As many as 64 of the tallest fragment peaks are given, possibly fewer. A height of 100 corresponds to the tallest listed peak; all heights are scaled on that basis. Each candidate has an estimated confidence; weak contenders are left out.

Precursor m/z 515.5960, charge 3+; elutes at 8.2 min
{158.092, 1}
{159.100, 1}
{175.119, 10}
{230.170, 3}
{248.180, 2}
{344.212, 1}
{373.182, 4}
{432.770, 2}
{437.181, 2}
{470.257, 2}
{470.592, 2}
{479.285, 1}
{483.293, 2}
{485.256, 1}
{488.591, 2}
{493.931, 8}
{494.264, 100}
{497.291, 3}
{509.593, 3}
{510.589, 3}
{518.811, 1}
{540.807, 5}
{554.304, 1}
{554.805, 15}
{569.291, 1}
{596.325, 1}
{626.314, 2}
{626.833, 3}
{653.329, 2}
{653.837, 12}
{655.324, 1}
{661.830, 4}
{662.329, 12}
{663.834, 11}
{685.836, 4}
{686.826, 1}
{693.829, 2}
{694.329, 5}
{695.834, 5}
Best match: (tmt)-NYK(tmt)EDM(ox)DR
P(correct): 99%
Competing matches: n/a
Molecular formula: C59[13C]8H107N15[15N]2O22S
Precursor mass error: -2.9 ppm
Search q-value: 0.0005
Protein match: Proteasome subunit alpha type (CTHT_0069850, G0SHF6)
Observed mass: 1543.766 Da
Assigned peaks: 175.119 = y1; 437.181 = y3; 344.212 = b1; 432.770 = b3 2+; 497.291 = b4 2+; 554.805 = b5 2+; 685.836 = b7 2+; 158.092 = y1-NH3; 373.182 = y3-CH4SO; 479.285 = a2; 494.264 = precursor-CH4SO 3+; 509.593 = precursor-H2O 3+; 230.170 = tag ion

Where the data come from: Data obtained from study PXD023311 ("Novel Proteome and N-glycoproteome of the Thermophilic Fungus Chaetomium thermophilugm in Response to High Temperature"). The sample was obtained from Thermochaetoides thermophila. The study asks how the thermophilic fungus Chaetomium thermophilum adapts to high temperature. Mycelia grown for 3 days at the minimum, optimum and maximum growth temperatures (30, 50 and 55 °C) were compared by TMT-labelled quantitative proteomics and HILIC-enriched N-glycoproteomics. Experimental condition: strain: CGMCC 3.17990; material: mycelium; medium: CCM medium; time: 3 days growth; temperature: 30, 50 and 55 °C mixed in one TMT set; fraction: 7. Proteins were proteolysed with trypsin. Recorded with HCD fragmentation (instrument: Q Exactive Plus).